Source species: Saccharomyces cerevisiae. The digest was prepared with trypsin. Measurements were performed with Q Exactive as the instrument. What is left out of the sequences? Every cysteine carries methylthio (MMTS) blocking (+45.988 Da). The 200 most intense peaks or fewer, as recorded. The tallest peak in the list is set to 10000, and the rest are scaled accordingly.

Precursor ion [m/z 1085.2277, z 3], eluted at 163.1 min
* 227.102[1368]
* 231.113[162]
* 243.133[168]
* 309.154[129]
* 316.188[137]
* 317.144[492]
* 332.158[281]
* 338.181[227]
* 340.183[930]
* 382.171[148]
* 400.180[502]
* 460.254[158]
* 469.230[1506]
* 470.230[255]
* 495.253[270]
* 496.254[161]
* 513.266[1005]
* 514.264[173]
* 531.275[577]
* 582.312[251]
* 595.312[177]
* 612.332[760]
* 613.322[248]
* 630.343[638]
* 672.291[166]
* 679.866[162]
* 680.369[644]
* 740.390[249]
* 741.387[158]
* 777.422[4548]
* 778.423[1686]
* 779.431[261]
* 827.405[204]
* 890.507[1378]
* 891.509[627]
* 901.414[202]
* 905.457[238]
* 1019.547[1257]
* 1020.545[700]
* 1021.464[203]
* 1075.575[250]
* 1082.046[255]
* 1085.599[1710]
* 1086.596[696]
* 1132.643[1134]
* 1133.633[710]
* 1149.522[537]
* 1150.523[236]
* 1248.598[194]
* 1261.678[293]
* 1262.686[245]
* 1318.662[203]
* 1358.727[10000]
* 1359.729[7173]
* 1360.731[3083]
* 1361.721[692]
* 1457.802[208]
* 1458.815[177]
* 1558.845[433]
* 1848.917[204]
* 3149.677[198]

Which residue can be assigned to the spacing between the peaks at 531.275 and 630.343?
The spacing of 99.068 matches valine (V), whose residue mass is 99.068.

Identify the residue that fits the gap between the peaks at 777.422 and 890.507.
Difference 113.085, in line with leucine or isoleucine (L/I) (residue mass 113.084).

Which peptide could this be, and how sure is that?
SQTTLVQFGLNEETFTVPELEIPTQIYR
Confidence: 99%

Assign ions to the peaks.
227.102 PE internal; 243.133 EL internal; 316.188 TTL internal; 317.144 b3; 338.181 y2; 340.183 PEL internal; 400.180 b4-H2O; 469.230 PELE internal; 470.230 PELE internal iso1; 513.266 b5-H2O; 531.275 b5; 582.312 PELEI internal; 612.332 b6-H2O; 613.322 b6-NH3; 630.343 b6; 679.866 y11++; 680.369 y5; 740.390 b7-H2O; 777.422 y6; 778.423 y6 iso1; 779.431 y6 iso2; 890.507 y7; 891.509 y7 iso1; 1019.547 y8; 1020.545 y8 iso1; 1075.575 b10; 1132.643 y9; 1261.678 y10; 1262.686 y10 iso1; 1318.662 b12; 1358.727 y11; 1359.729 y11 iso1; 1360.731 y11 iso2; 1457.802 y12; 1458.815 y12 iso1; 1558.845 y13

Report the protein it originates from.
Actin-like protein ARP9 (ARP9, Q05123), residues 16 to 43.

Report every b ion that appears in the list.
b3, b5, b6, b10 and b12.

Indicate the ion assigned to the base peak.
m/z 1358.727 is assigned as y11, that is, the last 11 residues (PELEIPTQIYR), charge 1+.